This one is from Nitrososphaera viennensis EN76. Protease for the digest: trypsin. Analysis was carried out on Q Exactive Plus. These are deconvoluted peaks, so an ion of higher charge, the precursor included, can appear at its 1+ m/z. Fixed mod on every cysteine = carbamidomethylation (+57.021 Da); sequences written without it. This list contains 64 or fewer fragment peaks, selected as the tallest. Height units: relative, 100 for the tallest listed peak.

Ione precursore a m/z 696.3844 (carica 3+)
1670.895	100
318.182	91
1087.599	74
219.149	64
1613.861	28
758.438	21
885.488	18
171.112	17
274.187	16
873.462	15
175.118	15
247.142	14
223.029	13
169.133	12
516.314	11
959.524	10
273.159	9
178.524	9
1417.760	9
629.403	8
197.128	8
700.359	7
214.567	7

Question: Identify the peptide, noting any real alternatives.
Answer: GIFVGPVSDKTLDELLEVR (secure)

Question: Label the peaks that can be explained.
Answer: 169.133 (PV-CO internal) | 171.112 (b2) | 175.118 (y1) | 197.128 (PV internal) | 219.149 (FV-CO internal) | 247.142 (FV internal) | 274.187 (y2) | 318.182 (b3) | 516.314 (y4) | 629.403 (y5) | 758.438 (y6) | 873.462 (y7) | 885.488 (y16(2+)) | 1087.599 (y9) | 1417.760 (y12) | 1613.861 (y14) | 1670.895 (y15)